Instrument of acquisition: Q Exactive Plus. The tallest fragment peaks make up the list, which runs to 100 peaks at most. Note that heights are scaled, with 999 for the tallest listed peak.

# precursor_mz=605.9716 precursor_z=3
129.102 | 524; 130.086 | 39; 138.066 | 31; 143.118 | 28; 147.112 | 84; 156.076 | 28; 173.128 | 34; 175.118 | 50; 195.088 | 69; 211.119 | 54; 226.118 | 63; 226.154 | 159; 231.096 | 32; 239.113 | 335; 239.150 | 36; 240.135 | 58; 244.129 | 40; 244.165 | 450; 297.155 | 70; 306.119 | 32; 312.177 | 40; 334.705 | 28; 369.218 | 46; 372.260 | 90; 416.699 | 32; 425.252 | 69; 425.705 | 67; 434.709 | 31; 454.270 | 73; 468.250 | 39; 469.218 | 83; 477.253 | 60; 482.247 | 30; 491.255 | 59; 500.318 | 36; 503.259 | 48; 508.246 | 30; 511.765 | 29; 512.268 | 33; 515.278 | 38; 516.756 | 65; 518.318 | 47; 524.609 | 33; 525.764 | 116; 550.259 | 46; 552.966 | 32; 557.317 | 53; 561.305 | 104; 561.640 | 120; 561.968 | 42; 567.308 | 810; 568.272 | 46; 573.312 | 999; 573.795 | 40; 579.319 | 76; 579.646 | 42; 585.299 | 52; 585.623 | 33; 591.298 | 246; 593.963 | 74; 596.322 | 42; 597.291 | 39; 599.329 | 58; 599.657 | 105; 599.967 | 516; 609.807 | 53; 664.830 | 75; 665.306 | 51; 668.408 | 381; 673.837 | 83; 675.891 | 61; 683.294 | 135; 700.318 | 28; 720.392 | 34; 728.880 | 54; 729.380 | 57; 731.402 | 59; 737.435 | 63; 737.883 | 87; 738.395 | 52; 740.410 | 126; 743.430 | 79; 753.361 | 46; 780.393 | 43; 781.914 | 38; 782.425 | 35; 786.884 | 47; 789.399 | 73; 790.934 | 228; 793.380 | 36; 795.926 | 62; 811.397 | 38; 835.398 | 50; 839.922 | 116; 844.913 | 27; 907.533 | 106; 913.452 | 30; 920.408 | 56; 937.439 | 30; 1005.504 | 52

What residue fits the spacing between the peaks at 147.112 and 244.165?
The difference is 97.053, which corresponds to proline (P), residue mass 97.053.

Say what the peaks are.
m/z 147.112: y1+
m/z 244.165: y2+
m/z 372.260: y3+
m/z 500.318: y4+
m/z 668.408: y6+
m/z 334.705: y6++
m/z 835.398: y7+
m/z 1005.504: y9+
m/z 503.259: y9++
m/z 567.308: y10++
m/z 789.399: y14++
m/z 839.922: y15++
m/z 239.113: b2+
m/z 568.272: b5+
m/z 683.294: b6+
m/z 811.397: b7+
m/z 434.709: b8++
m/z 491.255: b9++
m/z 786.884: b14++
m/z 129.102: y1-H2O+
m/z 130.086: y1-NH3+
m/z 226.154: y2-H2O+
m/z 737.435: y7-H3PO4+
m/z 369.218: y7-H3PO4++
m/z 907.533: y9-H3PO4+
m/z 454.270: y9-H3PO4++
m/z 518.318: y10-H3PO4++
m/z 675.891: y13-H3PO4++
m/z 740.410: y14-H3PO4++
m/z 780.393: y14-H2O++
m/z 790.934: y15-H3PO4++
m/z 550.259: b5-H2O+
m/z 793.380: b7-H2O+
m/z 425.705: b8-H2O++
m/z 482.247: b9-H2O++
m/z 525.764: b10-H3PO4++
m/z 609.807: b12-H3PO4++
m/z 673.837: b13-H3PO4++
m/z 737.883: b14-H3PO4++
m/z 211.119: a2+
m/z 573.312: p-H3PO4+++
m/z 599.967: p-H2O+++
m/z 231.096: internal TE
m/z 244.129: internal DK
m/z 297.155: internal PAQ
m/z 425.252: internal PAQK
m/z 738.395: b14-H3PO4++ M+1

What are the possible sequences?
HTETVDKGLS(+79.97)PAQKPK - 99%

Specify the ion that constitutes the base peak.
The signal at m/z 573.312 is annotated p-H3PO4+++: the whole peptide after loss of phosphoric acid.